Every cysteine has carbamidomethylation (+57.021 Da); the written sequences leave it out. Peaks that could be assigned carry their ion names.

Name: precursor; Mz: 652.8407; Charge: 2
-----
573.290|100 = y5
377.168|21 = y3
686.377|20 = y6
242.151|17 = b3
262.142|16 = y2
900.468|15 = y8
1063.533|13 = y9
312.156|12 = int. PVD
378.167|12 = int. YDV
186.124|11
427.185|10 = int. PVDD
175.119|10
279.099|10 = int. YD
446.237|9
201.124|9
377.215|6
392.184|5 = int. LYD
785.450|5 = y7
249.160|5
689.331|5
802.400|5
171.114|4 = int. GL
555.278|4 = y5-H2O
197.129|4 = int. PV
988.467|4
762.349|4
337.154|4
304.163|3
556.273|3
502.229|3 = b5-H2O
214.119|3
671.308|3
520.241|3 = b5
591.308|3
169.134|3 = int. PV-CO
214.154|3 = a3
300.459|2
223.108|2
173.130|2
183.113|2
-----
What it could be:
- AGLYDVIPVDDK (confidence 0.99)
Elemental formula: C59H93N13O20
Monoisotopic mass: 1303.6660 Da
Error: +0.7 ppm
Share of listed intensity explained: 75%
Bonds covered: 7 of 11
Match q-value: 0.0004
From protein: Glucosylceramidase (THAPSDRAFT_264891, B8CG66)
Location: 617-628
Measured neutral mass: 1303.667 Da
Order taken from the database: A1-L3, P8-V9, D11-K12

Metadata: Sample conditions: organism: Thalassiosira pseudonana; strain: CCMP1335; material: whole cells; treatment: cobalt added (no zinc); time: log phase; medium: EDTA-buffered trace metal seawater medium. The protein sample was treated with trypsin for digestion. The mass spectrometer was Q Exactive.